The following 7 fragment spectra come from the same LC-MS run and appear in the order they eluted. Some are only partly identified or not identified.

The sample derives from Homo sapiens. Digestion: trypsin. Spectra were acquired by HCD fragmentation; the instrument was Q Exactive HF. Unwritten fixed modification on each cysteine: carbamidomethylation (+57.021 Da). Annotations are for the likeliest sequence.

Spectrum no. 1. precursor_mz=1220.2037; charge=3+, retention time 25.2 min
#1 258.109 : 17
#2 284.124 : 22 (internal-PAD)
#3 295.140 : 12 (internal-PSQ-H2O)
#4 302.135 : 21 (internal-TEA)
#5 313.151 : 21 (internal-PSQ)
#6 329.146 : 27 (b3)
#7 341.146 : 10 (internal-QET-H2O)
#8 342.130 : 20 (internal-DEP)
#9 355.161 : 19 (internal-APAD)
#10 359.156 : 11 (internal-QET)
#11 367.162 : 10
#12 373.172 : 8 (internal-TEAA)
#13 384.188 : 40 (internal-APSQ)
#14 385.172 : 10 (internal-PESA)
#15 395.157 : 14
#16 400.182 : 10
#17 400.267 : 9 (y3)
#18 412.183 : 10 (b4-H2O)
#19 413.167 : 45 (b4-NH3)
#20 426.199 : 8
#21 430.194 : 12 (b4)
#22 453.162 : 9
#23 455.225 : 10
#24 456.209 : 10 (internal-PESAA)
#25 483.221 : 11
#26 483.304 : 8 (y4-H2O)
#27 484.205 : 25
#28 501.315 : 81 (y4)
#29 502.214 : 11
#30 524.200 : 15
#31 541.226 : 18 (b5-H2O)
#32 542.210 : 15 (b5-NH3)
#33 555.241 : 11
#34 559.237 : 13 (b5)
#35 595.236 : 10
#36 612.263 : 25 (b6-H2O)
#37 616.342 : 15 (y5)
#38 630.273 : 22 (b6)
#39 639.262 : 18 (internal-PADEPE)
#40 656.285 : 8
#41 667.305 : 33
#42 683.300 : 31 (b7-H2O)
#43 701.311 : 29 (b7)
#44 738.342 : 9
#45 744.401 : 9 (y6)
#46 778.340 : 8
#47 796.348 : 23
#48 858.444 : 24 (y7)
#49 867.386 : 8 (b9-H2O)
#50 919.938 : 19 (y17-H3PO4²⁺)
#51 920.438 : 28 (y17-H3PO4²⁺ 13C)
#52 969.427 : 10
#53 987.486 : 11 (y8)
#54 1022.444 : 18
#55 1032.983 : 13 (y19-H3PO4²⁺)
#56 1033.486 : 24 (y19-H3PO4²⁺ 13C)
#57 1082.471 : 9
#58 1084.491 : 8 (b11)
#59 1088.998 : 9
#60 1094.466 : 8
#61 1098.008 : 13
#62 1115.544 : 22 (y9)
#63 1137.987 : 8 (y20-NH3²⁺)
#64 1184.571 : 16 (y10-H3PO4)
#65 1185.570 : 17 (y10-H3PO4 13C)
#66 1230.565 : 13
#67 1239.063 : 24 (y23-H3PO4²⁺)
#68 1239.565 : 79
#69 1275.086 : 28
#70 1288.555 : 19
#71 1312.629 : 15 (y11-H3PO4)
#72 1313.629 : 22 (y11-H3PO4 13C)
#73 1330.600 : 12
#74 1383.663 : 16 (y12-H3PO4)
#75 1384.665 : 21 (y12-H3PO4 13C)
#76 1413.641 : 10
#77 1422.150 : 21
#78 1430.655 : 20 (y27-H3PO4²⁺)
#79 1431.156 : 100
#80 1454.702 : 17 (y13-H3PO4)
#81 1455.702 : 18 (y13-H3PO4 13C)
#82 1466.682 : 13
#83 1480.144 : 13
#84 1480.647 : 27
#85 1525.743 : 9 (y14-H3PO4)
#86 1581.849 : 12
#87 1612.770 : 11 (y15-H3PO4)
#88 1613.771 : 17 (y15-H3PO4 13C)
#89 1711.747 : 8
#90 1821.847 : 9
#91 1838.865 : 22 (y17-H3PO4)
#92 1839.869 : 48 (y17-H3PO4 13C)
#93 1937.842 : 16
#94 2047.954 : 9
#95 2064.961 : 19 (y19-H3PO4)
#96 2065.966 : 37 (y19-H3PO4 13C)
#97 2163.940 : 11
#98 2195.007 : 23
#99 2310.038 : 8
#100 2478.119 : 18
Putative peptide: AQETEAAPSQAPADEPEPESAAAQS(+79.97)QENQDTRPK
Match probability: 99%
PTMs: phosphorylation on S25 | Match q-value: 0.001 | Order not shown by the fragments: A1-E3, P8-A11, P12-S25, R32-K34

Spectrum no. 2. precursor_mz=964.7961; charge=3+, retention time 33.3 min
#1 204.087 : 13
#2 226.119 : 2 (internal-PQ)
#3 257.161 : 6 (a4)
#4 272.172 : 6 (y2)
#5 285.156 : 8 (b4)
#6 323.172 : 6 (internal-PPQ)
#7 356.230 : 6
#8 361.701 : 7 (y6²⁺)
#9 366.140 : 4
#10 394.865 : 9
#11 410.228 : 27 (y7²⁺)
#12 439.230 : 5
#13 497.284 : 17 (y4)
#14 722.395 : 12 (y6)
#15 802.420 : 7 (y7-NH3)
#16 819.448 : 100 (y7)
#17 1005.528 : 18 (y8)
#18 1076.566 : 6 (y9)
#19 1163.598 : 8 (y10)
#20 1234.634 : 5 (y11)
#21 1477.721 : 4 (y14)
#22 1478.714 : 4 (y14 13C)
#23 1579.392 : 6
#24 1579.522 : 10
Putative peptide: GGGLVTASGGGSTNNNAGGEASAWPPQPQPR
Match probability: 90%
PTMs: none | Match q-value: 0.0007 | Order not shown by the fragments: G1-L4, V5-A17, G18-E20, P26-Q27, P28-Q29, P30-R31

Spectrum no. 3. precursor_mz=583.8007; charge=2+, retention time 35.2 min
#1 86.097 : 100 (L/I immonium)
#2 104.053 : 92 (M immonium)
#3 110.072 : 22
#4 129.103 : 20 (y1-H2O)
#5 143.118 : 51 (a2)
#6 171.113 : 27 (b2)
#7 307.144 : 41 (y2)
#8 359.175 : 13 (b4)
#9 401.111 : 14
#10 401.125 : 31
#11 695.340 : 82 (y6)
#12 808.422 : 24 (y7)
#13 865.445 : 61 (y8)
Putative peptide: GLMGISSTLCK
Match probability: 99%
PTMs: only the fixed ones | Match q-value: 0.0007 | Order not shown by the fragments: G1-L2, S6-L9, C10-K11

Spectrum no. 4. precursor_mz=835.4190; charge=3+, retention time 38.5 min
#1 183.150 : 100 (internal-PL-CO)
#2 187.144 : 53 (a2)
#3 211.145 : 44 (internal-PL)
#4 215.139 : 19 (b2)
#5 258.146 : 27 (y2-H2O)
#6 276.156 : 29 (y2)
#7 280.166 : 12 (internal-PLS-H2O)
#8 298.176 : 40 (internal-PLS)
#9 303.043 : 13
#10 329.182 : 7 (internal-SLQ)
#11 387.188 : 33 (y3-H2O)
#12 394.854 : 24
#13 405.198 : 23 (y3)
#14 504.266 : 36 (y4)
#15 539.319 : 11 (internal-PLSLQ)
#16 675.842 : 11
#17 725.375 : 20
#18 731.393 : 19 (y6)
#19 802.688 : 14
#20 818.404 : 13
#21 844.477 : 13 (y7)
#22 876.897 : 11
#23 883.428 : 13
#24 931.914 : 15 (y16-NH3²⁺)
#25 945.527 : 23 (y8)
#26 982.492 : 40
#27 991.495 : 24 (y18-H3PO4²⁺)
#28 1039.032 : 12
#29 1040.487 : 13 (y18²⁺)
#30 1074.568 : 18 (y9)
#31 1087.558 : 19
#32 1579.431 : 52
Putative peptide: ITPLSLQTQGS(+79.97)SHETLNIVEEK
Match probability: 35%
Lower-ranked matches: ITPLSLQTQGSS(+79.97)HETLNIVEEK [30%]; ITPLSLQT(+79.97)QGSSHETLNIVEEK [15%]; ITPLS(+79.97)LQTQGSSHETLNIVEEK [10%]
Too few site-determining ions to place the modification firmly.

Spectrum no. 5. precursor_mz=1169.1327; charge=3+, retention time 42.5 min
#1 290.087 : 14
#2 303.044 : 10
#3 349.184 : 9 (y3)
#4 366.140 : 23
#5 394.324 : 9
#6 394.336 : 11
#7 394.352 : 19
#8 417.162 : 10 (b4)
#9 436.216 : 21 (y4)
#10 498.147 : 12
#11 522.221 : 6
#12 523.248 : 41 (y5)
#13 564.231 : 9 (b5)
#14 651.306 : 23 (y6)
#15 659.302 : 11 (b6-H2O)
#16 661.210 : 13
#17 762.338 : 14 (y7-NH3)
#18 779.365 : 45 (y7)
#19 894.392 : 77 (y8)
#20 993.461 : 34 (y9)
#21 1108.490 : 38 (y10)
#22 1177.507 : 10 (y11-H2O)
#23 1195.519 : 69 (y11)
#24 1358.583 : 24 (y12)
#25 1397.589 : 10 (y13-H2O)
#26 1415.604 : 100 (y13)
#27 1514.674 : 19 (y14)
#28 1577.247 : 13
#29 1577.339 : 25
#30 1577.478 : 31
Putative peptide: ATEDFLGSS(+79.97)SGYSSEDDYVGYSDVDQQSSSSR
Match probability: 20%
Lower-ranked matches: ATEDFLGSSS(+79.97)GYSSEDDYVGYSDVDQQSSSSR [15%]; ATEDFLGS(+79.97)SSGYSSEDDYVGYSDVDQQSSSSR [15%]; ATEDFLGSSSGYS(+79.97)SEDDYVGYSDVDQQSSSSR [15%]
Too few site-determining ions to place the modification firmly.

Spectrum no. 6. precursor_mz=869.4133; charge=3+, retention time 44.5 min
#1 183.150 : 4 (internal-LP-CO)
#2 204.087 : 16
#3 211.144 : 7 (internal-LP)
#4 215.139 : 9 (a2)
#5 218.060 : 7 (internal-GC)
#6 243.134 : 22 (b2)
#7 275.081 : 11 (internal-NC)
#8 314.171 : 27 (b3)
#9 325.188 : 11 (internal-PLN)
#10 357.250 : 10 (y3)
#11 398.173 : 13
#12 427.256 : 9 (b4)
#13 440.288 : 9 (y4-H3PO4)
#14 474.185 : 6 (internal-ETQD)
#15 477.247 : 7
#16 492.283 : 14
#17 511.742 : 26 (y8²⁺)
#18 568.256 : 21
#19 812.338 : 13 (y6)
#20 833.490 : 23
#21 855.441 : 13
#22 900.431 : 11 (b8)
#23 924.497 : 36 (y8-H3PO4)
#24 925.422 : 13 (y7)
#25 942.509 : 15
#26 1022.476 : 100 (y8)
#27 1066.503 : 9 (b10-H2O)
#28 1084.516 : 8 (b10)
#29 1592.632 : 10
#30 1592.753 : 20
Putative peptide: LEAIETQDPSLGCGLPLNCT(+79.97)PIK
Match probability: 90%
PTMs: phosphorylation on T20 | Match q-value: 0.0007 | Order not shown by the fragments: L1-E2, E5-D8, P9-S10, L11-L15, N18-T20, P21-K23

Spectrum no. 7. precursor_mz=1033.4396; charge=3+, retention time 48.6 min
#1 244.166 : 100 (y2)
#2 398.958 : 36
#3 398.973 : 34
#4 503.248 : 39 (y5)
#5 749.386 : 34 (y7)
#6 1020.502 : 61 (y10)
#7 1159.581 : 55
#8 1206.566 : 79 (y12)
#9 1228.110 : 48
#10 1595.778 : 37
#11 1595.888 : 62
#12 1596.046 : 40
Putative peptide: ESGY(+79.97)YSSPEPSESGELLDAGDVFVSGDPK
Match probability: 25%
Lower-ranked matches: ESGYY(+79.97)SSPEPSESGELLDAGDVFVSGDPK [25%]; ESGYYSS(+79.97)PEPSESGELLDAGDVFVSGDPK [5%]
Too few site-determining ions to place the modification firmly.